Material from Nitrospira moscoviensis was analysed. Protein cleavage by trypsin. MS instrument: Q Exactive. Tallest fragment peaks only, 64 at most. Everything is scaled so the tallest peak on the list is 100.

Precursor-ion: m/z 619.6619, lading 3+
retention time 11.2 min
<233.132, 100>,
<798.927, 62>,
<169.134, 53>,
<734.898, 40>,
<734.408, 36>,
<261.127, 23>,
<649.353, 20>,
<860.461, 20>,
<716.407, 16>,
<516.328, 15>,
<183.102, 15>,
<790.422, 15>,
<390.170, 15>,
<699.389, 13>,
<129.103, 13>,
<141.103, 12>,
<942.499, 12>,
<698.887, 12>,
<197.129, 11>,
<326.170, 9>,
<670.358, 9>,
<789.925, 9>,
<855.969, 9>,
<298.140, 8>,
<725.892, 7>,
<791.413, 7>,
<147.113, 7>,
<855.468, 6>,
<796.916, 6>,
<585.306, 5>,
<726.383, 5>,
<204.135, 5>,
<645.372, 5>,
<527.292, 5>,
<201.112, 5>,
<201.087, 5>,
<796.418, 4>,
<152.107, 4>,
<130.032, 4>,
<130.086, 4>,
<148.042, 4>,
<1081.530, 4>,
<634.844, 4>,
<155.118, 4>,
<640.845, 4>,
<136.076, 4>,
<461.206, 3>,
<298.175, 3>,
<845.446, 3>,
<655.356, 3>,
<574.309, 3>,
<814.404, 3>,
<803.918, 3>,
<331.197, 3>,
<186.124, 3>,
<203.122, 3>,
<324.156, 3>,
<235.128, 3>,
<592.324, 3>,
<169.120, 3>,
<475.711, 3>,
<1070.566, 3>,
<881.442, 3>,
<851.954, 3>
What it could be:
  M[Oxidation]IEAVARQPEAEGRVGK: high
Molecular formula: C77H133N25O26S
Calculated mass: 1855.9574 Da
Mass error: +3.5 ppm
Cleavages seen: 14 of 16
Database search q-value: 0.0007
Measured neutral mass: 1855.964 Da
Interpreted peaks: 233.132: a2, 798.927: y15++, 734.408: y14++, 261.127: b2, 649.353: y12++, 716.407: y7, 516.328: y5, 790.422: y15-NH3++, 390.170: b3, 699.389: y13++ iso1, 129.103: y1-H2O, 942.499: y9, 698.887: y13++, 197.129: b2-CH4SO, 326.170: b3-CH4SO, 789.925: y15-H2O++, 855.969: y16++ iso1, 298.140: int PEA, 725.892: y14-NH3++, 147.113: y1, 855.468: y16++, 204.135: y2, 645.372: y6, 201.087: int EA, 152.107: y3++, 130.086: y1-NH3, 640.845: y12-NH3++, 461.206: b4, 845.446: y8, 186.124: y2-H2O, 1070.566: y10